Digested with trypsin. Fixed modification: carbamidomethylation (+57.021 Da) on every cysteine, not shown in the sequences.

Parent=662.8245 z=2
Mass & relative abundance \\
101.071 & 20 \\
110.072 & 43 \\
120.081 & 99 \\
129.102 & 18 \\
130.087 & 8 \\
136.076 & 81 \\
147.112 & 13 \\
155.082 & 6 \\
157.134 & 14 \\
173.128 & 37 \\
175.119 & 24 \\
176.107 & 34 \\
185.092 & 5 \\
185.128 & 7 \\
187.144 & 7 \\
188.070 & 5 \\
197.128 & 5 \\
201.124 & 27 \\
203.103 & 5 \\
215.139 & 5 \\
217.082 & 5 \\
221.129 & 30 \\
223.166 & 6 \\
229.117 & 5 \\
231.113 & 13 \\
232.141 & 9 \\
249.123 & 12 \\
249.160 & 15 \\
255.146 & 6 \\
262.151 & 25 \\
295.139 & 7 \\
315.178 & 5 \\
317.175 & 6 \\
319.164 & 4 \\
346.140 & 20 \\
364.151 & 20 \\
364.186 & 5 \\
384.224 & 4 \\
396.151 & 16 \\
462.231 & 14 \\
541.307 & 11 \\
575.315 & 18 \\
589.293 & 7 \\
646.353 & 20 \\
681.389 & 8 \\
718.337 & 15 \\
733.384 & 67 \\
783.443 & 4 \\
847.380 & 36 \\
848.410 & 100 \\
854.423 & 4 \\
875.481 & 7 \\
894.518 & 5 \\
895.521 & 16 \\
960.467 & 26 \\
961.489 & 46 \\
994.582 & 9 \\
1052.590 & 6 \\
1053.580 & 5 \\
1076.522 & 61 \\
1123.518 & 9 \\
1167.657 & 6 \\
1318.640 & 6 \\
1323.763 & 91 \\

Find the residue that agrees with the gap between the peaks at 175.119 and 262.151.
Observed difference: 87.032. Matching residue: serine (S). Residue mass: 87.032.

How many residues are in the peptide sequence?
It has 12 residues.

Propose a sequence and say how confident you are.
  FTDLDSAIAESR (prob. 99%)

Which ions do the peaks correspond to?
120.081 [F immonium] | 157.134 [internal AI-CO] | 175.119 [y1] | 185.128 [internal AI] | 217.082 [internal TD] | 221.129 [a2] | 229.117 [internal DL] | 231.113 [b2-H2O] | 249.123 [b2] | 262.151 [y2] | 346.140 [b3-H2O] | 364.151 [b3] | 462.231 [y4] | 575.315 [y5] | 589.293 [y11++] | 646.353 [y6] | 733.384 [y7] | 848.410 [y8] | 961.489 [y9] | 1076.522 [y10]
Probable co-eluting peptide: SLYIEEEVEGR (2+, m/z 662.33): 201.124 [b2] | 232.141 [y2] | 364.186 [b3] | 718.337 [y6] | 847.380 [y7] | 960.467 [y8]